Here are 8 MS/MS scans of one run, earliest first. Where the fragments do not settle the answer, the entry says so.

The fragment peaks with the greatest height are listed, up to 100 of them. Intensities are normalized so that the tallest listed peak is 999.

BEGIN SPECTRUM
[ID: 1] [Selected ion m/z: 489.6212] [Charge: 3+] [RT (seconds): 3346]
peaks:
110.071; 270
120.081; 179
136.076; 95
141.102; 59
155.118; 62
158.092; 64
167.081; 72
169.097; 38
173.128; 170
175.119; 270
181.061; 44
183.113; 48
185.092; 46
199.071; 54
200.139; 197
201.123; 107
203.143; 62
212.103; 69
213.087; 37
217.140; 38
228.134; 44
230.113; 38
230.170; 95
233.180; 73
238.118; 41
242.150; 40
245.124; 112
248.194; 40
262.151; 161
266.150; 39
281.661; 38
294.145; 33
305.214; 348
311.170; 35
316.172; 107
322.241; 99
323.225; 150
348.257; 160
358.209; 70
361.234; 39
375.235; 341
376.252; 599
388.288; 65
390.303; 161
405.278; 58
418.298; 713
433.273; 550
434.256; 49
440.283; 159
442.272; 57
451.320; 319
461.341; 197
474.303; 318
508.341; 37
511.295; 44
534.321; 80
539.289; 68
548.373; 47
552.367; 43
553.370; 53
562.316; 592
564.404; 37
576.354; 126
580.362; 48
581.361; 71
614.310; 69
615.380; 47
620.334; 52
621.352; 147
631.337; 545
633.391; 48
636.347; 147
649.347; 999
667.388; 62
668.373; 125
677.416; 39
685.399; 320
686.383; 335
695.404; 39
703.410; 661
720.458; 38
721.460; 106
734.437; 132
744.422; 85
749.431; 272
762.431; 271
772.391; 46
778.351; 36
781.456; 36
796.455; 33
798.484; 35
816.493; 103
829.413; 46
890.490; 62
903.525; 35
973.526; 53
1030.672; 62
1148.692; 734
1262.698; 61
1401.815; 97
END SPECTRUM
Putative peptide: [TMTpro]-QESLQTVLSR with an M+2 precursor (prob. 0.90)
Mods: a TMTpro tag on the N-terminus; Theoretical neutral mass: 1463.8268 Da; Backbone bonds with an ion: 9 of 9; Species: Rattus norvegicus
Assigned peaks: 158.092 y1-NH3, 173.128 SL-CO internal, 175.119 y1, 183.113 SL-H2O internal, 201.123 SL internal, 212.103 QT-H2O internal, 230.113 QT internal, 242.150 LQ internal, 245.124 y2-NH3, 262.151 y2, 305.214 intact tag, 358.209 y3-NH3, 375.235 y3, 405.278 a1, 433.273 b1, 474.303 y4, 534.321 a2, 562.316 b2, 621.352 a3, 631.337 b3-H2O, 649.347 b3, 685.399 y6-H2O, 686.383 y6-NH3, 703.410 y6, 734.437 a4, 744.422 b4-H2O, 762.431 b4, 798.484 y7-H2O, 816.493 y7, 890.490 b5, 903.525 y8, 973.526 b6-H2O

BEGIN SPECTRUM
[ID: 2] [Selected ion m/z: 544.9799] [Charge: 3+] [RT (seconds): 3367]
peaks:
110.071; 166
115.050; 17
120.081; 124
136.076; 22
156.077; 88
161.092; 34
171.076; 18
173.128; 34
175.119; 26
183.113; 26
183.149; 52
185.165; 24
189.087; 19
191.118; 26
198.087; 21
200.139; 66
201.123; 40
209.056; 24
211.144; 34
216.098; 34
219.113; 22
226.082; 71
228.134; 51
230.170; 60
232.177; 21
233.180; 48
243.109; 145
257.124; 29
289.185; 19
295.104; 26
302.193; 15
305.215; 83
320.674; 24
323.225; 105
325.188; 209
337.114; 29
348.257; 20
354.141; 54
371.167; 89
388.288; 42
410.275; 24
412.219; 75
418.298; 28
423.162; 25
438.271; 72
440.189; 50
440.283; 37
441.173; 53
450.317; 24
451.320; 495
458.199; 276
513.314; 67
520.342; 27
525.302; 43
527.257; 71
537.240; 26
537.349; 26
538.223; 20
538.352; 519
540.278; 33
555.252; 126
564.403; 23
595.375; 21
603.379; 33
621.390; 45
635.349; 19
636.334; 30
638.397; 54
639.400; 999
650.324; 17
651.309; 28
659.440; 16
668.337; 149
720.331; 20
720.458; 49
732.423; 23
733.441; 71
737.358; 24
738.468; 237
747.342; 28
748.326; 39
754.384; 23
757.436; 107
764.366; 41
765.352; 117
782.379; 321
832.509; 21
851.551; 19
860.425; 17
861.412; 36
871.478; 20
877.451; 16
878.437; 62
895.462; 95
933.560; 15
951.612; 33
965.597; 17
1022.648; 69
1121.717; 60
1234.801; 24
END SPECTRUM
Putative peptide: NQQSPINIVTSK[TMTpro] (prob. 0.99)
Mods: a TMTpro tag on K12; Theoretical neutral mass: 1631.9167 Da; Backbone bonds with an ion: 10 of 11
Assigned peaks: 161.092 TS-CO internal, 171.076 TS-H2O internal, 173.128 VT-CO internal, 183.113 VT-H2O internal, 183.149 PI-CO internal, 189.087 TS internal, 198.087 QS-H2O internal, 200.139 IN-CO internal, 201.123 VT internal, 211.144 PI internal, 216.098 QS internal, 226.082 b2-NH3, 228.134 IN internal, 243.109 b2, 257.124 QQ internal, 305.215 intact tag, 325.188 PIN internal, 354.141 b3-NH3, 371.167 b3, 412.219 SPIN internal, 438.271 PINI internal, 440.189 b4-H2O, 441.173 b4-NH3, 451.320 y1, 458.199 b4, 520.342 y2-H2O, 527.257 a5, 537.240 b5-H2O, 538.223 b5-NH3, 538.352 y2, 555.252 b5, 621.390 y3-H2O, 639.400 y3, 650.324 b6-H2O, 651.309 b6-NH3, 668.337 b6, 720.458 y4-H2O, 738.468 y4, 754.384 a7, 764.366 b7-H2O, 765.352 b7-NH3, 782.379 b7, 851.551 y5, 877.451 b8-H2O, 878.437 b8-NH3, 895.462 b8, 965.597 y6

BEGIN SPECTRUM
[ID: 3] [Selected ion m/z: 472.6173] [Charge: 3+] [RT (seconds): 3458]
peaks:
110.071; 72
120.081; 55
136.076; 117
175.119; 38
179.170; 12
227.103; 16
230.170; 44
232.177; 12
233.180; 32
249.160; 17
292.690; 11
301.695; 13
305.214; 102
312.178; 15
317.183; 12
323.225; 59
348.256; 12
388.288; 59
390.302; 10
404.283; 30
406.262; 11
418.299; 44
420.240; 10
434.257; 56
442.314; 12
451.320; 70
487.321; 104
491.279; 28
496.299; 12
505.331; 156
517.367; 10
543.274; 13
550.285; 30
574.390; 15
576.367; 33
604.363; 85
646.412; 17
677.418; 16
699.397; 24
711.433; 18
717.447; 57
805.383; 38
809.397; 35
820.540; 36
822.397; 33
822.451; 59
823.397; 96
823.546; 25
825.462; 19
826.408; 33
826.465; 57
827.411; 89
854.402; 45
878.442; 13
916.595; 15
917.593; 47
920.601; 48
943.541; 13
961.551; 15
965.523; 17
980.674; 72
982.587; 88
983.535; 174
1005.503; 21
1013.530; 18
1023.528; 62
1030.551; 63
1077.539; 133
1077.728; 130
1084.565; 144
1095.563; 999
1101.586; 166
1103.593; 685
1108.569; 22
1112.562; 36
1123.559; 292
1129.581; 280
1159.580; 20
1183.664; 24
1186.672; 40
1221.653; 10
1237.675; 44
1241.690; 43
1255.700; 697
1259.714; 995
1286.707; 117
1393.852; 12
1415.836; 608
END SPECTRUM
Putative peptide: [TMTpro]-EGILPEK[TMTpro], carrying a sodium ion in place of a proton (+21.982 Da) at an undetermined site (prob. 0.35)
Assigned peaks: 305.214 intact tag, 406.262 a1, 434.257 b1, 451.320 y1, 491.279 b2, 576.367 a3, 604.363 b3, 699.397 y3, 717.447 b4, 965.523 b6, 982.587 y6, 1415.836 parent

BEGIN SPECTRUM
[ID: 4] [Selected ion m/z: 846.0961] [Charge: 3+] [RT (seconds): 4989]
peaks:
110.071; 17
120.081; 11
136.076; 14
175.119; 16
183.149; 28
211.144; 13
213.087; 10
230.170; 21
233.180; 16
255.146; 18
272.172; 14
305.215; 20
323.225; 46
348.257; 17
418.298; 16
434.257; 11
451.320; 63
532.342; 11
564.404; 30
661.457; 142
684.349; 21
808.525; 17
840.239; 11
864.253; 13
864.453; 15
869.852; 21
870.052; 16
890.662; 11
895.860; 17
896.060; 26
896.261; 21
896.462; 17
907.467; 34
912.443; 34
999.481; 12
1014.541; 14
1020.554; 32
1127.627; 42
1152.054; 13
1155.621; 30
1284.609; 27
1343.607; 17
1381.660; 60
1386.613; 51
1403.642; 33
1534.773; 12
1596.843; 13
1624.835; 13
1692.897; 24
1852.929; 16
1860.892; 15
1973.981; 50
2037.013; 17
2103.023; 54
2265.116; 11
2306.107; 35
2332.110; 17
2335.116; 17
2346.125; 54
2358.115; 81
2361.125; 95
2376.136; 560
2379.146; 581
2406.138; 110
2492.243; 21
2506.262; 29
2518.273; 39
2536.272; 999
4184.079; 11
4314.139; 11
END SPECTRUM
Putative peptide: unassigned

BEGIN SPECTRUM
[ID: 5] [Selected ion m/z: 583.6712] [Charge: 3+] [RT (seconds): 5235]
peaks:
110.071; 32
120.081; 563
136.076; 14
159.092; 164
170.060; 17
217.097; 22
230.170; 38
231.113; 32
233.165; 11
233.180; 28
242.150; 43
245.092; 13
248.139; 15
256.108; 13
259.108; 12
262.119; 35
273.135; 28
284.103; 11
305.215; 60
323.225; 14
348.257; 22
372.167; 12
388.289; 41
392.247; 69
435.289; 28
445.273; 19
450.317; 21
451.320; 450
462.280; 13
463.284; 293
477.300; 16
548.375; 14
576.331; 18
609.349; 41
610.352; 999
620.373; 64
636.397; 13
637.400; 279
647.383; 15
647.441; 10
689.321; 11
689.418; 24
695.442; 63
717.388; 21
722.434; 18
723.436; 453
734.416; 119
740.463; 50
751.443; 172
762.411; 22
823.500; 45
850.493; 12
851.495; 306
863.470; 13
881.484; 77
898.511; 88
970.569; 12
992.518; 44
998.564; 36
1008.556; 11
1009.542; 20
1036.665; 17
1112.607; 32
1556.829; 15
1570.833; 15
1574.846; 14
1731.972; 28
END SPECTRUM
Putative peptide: [TMTpro]-SAFLQFNWK[TMTpro] (prob. 0.99)
Mods: a TMTpro tag on the N-terminus and a TMTpro tag on K9; Theoretical neutral mass: 1747.9907 Da; Backbone bonds with an ion: 8 of 8
Assigned peaks: 120.081 imm(F), 159.092 imm(W), 242.150 LQ internal, 262.119 FN internal, 305.215 intact tag, 392.247 b1, 435.289 a2, 445.273 b2-H2O, 451.320 y1, 463.284 b2, 610.352 b3, 620.373 y2-NH3, 637.400 y2, 695.442 a4, 723.436 b4, 734.416 y3-NH3, 751.443 y3, 823.500 a5, 851.495 b5, 881.484 y4-NH3, 898.511 y4, 970.569 a6, 998.564 b6, 1009.542 y5-NH3, 1112.607 b7

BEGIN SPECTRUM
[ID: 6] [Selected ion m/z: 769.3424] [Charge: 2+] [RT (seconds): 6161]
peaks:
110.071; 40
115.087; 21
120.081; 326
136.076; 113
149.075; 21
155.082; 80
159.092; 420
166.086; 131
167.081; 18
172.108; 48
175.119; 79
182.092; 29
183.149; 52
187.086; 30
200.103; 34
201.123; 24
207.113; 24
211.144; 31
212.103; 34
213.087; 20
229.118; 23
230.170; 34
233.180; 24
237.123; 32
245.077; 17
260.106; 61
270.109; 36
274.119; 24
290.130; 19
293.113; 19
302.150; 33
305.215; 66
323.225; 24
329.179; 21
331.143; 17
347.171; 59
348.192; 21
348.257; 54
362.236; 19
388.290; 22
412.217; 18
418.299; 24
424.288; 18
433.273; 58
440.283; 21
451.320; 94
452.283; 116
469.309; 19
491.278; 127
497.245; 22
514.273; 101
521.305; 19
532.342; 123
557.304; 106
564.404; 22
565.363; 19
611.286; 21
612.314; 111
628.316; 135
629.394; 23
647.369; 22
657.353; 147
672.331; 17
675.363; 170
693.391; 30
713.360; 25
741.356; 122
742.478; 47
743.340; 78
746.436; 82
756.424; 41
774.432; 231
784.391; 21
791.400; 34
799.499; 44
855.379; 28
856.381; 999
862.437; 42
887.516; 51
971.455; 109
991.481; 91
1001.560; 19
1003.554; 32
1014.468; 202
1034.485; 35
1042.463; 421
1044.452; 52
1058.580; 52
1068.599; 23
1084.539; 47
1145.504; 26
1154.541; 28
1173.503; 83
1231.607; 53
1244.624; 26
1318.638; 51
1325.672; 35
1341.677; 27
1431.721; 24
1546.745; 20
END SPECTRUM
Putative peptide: [TMTpro]-FC[Carbamidomethyl]EDWMQAF (prob. 0.99)
Mods: a TMTpro tag on the N-terminus and carbamidomethylation on C2; Theoretical neutral mass: 1536.6702 Da; Backbone bonds with an ion: 8 of 8; Species: Rattus norvegicus
Assigned peaks: 120.081 imm(F), 159.092 imm(W), 166.086 y1, 237.123 y2, 305.215 intact tag, 331.143 MQA internal, 347.171 y3-H2O, 424.288 a1, 452.283 b1, 612.314 b2, 713.360 a3, 741.356 b3, 856.381 b4, 1014.468 a5, 1042.463 b5, 1145.504 a6, 1173.503 b6

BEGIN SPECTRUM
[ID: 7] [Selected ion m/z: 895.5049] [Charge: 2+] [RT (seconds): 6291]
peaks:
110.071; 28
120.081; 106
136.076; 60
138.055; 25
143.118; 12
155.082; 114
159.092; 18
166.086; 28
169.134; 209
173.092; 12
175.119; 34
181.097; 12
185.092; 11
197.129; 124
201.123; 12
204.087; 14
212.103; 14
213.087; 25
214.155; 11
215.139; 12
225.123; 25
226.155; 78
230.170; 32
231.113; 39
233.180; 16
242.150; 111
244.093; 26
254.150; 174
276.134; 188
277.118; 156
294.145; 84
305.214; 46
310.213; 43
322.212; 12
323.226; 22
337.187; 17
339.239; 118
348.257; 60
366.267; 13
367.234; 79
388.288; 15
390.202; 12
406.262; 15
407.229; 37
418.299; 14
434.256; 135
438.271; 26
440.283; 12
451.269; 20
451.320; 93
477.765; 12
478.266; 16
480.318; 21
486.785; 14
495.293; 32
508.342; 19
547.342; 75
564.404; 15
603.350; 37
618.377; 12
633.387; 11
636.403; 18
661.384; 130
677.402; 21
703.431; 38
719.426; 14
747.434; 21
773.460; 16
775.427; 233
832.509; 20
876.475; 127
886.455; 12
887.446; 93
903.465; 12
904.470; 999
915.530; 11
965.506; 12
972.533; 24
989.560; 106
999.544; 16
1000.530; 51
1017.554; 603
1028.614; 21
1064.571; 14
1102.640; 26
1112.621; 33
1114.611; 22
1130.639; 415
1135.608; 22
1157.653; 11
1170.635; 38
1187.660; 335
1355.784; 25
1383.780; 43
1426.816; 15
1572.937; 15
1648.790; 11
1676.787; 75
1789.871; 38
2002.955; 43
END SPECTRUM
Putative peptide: [TMTpro]-ELNNEILGPVIQF (prob. 0.99)
Mods: a TMTpro tag on the N-terminus; Theoretical neutral mass: 1788.9946 Da; Backbone bonds with an ion: 11 of 12
Assigned peaks: 120.081 imm(F), 155.082 GP internal, 166.086 y1, 169.134 PV-CO internal, 197.129 PV internal, 214.155 IQ-CO internal, 242.150 IQ internal, 244.093 NE internal, 254.150 GPV internal, 276.134 y2-H2O, 277.118 y2-NH3, 294.145 y2, 305.214 intact tag, 310.213 PVI internal, 367.234 LGPV internal, 390.202 y3-NH3, 406.262 a1, 407.229 y3, 434.256 b1, 438.271 PVIQ internal, 547.342 b2, 603.350 y5, 633.387 a3, 661.384 b3, 747.434 a4, 773.460 y7, 775.427 b4, 876.475 a5, 886.455 b5-H2O, 887.446 b5-NH3, 904.470 b5, 989.560 a6, 999.544 b6-H2O, 1000.530 b6-NH3, 1017.554 b6, 1102.640 a7, 1112.621 b7-H2O, 1130.639 b7, 1170.635 b8-NH3, 1187.660 b8, 1355.784 a10, 1383.780 b10

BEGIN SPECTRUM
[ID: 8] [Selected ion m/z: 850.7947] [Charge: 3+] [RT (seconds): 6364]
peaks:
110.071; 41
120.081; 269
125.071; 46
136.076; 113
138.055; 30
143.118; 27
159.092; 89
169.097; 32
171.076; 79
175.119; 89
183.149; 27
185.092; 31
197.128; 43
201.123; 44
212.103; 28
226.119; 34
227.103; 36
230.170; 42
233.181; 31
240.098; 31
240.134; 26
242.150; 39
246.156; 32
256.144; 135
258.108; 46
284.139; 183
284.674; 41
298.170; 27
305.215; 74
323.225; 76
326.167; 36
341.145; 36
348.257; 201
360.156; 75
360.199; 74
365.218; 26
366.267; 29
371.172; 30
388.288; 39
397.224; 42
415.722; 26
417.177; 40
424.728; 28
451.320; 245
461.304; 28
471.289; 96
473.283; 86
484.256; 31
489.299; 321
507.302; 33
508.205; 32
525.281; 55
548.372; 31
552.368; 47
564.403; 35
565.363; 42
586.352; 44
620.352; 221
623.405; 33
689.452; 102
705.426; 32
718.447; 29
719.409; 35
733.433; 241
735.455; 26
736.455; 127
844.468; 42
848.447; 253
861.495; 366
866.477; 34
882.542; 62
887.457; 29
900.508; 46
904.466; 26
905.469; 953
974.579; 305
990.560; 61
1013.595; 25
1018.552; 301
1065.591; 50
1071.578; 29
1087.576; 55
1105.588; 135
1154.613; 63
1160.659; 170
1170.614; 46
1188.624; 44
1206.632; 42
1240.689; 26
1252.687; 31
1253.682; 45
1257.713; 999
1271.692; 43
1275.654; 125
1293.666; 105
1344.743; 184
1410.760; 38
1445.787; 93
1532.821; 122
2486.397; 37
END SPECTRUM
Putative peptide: [TMTpro]-PSPFDGLSTSPWLQLFINAR (prob. 0.99)
Mods: a TMTpro tag on the N-terminus; Theoretical neutral mass: 2549.3603 Da; Backbone bonds with an ion: 16 of 19; Species: Rattus norvegicus
Assigned peaks: 120.081 imm(F), 159.092 imm(W), 175.119 y1, 185.092 SP internal, 201.123 LS internal, 242.150 LQ internal, 246.156 y2, 256.144 PW-CO internal, 284.139 PW internal, 305.215 intact tag, 360.156 PFD internal, 360.199 y3, 371.172 SPW internal, 397.224 PWL internal, 417.177 PFDG internal, 461.304 a2, 471.289 b2-H2O, 473.283 y4, 484.256 SPWL internal, 489.299 b2, 525.281 PWLQ internal, 586.352 b3, 620.352 y5, 844.468 y7-NH3, 848.447 b5, 861.495 y7, 887.457 b6-H2O, 905.469 b6, 974.579 y8, 990.560 a7, 1018.552 b7, 1087.576 b8-H2O, 1105.588 b8, 1160.659 y9, 1188.624 b9-H2O, 1206.632 b9, 1240.689 y10-NH3, 1257.713 y10, 1275.654 b10-H2O, 1293.666 b10, 1344.743 y11, 1445.787 y12, 1532.821 y13

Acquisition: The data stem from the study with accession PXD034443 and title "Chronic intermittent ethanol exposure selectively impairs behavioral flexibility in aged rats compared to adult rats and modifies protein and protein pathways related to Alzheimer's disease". Organism: Rattus norvegicus. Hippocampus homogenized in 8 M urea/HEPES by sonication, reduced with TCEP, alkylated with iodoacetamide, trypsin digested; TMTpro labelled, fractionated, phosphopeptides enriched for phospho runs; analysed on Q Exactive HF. The sample: material: hippocampus; time: aged (70 weeks old at start); tmt mix: ethanol gavage and water gavage rats; fraction: 1. Protein cleavage by trypsin. The measurements were made on Q Exactive HF.